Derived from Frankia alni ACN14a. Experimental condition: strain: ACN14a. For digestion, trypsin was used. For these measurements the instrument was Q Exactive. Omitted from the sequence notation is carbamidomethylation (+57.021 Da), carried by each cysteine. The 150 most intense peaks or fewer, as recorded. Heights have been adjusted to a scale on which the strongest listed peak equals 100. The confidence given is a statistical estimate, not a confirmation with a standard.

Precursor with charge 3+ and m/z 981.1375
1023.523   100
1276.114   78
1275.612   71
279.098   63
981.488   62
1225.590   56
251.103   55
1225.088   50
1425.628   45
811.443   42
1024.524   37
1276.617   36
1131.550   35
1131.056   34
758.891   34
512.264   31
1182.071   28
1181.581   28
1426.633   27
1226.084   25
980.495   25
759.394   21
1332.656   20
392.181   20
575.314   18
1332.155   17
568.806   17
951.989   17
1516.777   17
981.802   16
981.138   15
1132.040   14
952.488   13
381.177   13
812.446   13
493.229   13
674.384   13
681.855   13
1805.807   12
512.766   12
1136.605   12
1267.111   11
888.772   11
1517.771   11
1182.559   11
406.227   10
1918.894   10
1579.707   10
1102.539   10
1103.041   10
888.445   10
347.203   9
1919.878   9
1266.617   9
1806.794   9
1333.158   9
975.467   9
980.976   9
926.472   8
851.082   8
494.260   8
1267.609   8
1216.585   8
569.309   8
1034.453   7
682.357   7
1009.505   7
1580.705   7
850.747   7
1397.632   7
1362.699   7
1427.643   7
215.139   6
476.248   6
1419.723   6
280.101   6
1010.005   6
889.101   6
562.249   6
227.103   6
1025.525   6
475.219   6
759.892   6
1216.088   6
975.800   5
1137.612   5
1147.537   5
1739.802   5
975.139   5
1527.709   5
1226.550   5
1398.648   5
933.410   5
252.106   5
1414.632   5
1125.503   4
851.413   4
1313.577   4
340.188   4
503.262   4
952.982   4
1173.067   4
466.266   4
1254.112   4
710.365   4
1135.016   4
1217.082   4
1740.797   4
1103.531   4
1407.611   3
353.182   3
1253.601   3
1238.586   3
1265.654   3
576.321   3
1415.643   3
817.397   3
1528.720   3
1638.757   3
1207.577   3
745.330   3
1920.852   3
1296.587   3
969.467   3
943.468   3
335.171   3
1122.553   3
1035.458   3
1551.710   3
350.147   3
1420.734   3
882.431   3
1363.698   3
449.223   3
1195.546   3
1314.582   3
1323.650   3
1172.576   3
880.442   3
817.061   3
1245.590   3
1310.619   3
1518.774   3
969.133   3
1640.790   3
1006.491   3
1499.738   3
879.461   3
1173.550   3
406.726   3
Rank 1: DYLTSTGWDRTEPGPELPDHVVEATR
Estimated confidence: confident
Close rivals: none in contention
Formula: C128H193N35O45
Theoretical neutral mass: 2940.3890 Da
Error: +0.6 ppm
Explained intensity: 82%
Bonds covered: 22 of 25
From protein: Phosphoribosylaminoimidazole-succinocarboxamide synthase (purC, Q0RB96)
Organism: Frankia alni
Observed mass: 2940.391 Da
Peaks accounted for:
- internal LT, 215.139
- internal EP, 227.103
- a2, 251.103
- a2+i, 252.106
- b2, 279.098
- b2+i, 280.101
- internal PEL, 340.188
- y3, 347.203
- internal PDH, 350.147
- internal EPGP, 381.177
- b3, 392.181
- y7^2, 406.227
- y7^2+i, 406.726
- b4-18, 475.219
- y4, 476.248
- b4, 493.229
- internal PGPEL, 494.260
- y9-18^2, 503.262
- y9^2, 512.264
- y9^2+i, 512.766
- b5-18, 562.249
- y10^2, 568.806
- y10^2+i, 569.309
- y5, 575.314
- y5+i, 576.321
- y6, 674.384
- y12^2, 681.855
- y12^2+i, 682.357
- y13^2, 710.365
- y14^2, 758.891
- y14^2+i, 759.394
- y14^2+2i, 759.892
- y7, 811.443
- y7+i, 812.446
- y23^3, 850.747
- y23^3+i, 851.082
- y23^3+2i, 851.413
- y24^3, 888.445
- y24^3+i, 888.772
- y24^3+2i, 889.101
- y8, 926.472
- y17-17^2, 943.468
- y17^2, 951.989
- y17^2+i, 952.488
- y17^2+2i, 952.982
- parent-18^3, 975.139
- parent-18^3+i, 975.467
- parent-18^3+2i, 975.800
- parent^3, 981.138
- y9-17, 1006.491
- y18^2, 1009.505
- y18^2+i, 1010.005
- y9, 1023.523
- y9+i, 1024.524
- y9+2i, 1025.525
- y19^2, 1102.539
- y19^2+i, 1103.041
- b20-18^2, 1125.503
- y20^2, 1131.056
- y20^2+i, 1131.550
- y10, 1136.605
- y10+i, 1137.612
- y21-18^2, 1172.576
- y21-18^2+i, 1173.067
- y21^2, 1181.581
- b10, 1195.546
- y22-18^2, 1216.088
- y22-18^2+i, 1216.585
- y22-18^2+2i, 1217.082
- y22^2, 1225.088
- y22^2+i, 1225.590
- y22^2+2i, 1226.084
- y11, 1265.654
- y23-18^2, 1266.617
- y23-18^2+i, 1267.111
- y23-18^2+2i, 1267.609
- y23^2, 1275.612
- y23^2+i, 1276.114
- y23^2+2i, 1276.617
- b11, 1296.587
- y24^2, 1332.155
- y24^2+i, 1332.656
- y24^2+2i, 1333.158
- y12, 1362.699
- y12+i, 1363.698
- a12, 1397.632
- b12-18, 1407.611
- y13, 1419.723
- y13+i, 1420.734
- b12, 1425.628
- b12+i, 1426.633
- b12+2i, 1427.643
- y14-17, 1499.738
- y14, 1516.777
- y14+i, 1517.771
- y14+2i, 1518.774
- a14, 1551.710
- b14, 1579.707
- b14+i, 1580.705
- b16, 1805.807
- b17, 1918.894